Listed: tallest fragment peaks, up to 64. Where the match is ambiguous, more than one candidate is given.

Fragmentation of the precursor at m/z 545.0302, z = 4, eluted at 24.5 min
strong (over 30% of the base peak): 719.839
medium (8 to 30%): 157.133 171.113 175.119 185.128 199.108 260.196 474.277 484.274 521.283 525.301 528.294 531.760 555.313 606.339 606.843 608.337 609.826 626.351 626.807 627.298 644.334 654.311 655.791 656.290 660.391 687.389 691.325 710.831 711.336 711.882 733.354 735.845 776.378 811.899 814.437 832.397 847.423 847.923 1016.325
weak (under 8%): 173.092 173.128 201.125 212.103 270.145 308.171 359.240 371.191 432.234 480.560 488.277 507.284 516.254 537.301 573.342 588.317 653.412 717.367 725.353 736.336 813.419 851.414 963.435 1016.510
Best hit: TPTAIAAIGEYAREPDRW[Dioxidation]K
Certainty: probable
Runners-up: -
Formula: C96H149N27O31 | Theoretical neutral mass: 2176.0913 Da | Matched intensity: 54% | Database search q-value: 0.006 | Species: Caulobacter vibrioides | Precursor neutral mass: 2176.092 Da | Residues the ladder does not order: T1-P2, T3-A4, Y11-E14, P15-D16, R17-K19
Peak annotations: 157.133 = int AI-CO, 171.113 = a2, 173.092 = int TA, 185.128 = int AI, 199.108 = b2, 270.145 = int PTA, 371.191 = b4, 484.274 = b5, 521.283 = y3, 525.301 = int PTAIAA, 537.301 = b6-H2O, 555.313 = b6, 608.337 = b7-H2O, 626.351 = b7, 626.807 = y9(2+), 691.325 = y10(2+), 710.831 = y11-H2O(2+), 711.336 = y11-H2O(2+) M+1, 719.839 = y11(2+), 733.354 = y5, 776.378 = y12(2+), 811.899 = y13(2+), 847.423 = y14(2+), 847.923 = y14(2+) M+1

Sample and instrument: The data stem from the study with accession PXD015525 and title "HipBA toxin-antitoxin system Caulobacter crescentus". The biological source of the sample is Caulobacter vibrioides NA1000. Sample conditions: strain: NA1000; material: cells; genotype: wild type; time: exponential phase; medium: PYE; extract: SCX fraction, IMAC phosphopeptide enrichment. Peptides were generated by digestion with trypsin. Instrument: Q Exactive, HCD.